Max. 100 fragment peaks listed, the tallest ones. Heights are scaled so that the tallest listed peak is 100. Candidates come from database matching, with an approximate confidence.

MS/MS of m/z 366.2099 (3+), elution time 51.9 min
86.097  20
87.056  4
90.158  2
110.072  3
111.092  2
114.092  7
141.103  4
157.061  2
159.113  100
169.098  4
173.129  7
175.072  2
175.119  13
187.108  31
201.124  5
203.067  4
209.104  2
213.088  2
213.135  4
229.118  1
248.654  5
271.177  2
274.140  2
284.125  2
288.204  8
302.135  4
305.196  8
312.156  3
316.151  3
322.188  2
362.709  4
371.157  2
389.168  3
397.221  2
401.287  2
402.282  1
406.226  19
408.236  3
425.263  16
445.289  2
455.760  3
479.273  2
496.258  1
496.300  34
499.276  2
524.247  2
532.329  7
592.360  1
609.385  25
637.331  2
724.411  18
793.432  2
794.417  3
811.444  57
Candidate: VSVSDIAHIR, firm, 99%
Mods: none
Molecular formula: C47H81N15O15
Calculated mass: 1095.6037 Da
Error: +3.8 ppm
Backbone bonds with an ion: 9 of 9
Precursor neutral mass: 1095.608 Da
Stretches of unproven order: none
Annotated peaks: immonium L/I = 86.097, immonium H = 110.072, a2 = 159.113, b2-H2O = 169.098, internal SD-CO = 175.072, y1 = 175.119, b2 = 187.108, internal DI-CO = 201.124, internal SD = 203.067, internal AH = 209.104, y3++ = 213.135, internal DI = 229.118, y4++ = 248.654, y2-NH3 = 271.177, internal SVS = 274.140, internal VSD-H2O = 284.125, y2 = 288.204, internal VSD = 302.135, y5++ = 305.196, internal SDI = 316.151, internal IAH = 322.188, y6++ = 362.709, internal SVSD = 389.168, y7-H2O++ = 397.221, y7++ = 406.226, y3-NH3 = 408.236, y3 = 425.263, y8++ = 455.760, y4-NH3 = 479.273, y4 = 496.300, y9++ = 499.276, y5-NH3 = 592.360, y5 = 609.385, y6 = 724.411, y7-H2O = 793.432, y7-NH3 = 794.417, y7 = 811.444

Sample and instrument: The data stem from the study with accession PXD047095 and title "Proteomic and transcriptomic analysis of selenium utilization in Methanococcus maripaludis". The sample under study is from Methanococcus maripaludis. Sample details: strain: JJ (DSM 2067); genome: CP026606; material: cells; medium: McSe medium. Protein digestion was performed with trypsin. How were the spectra acquired? On Q Exactive, using HCD.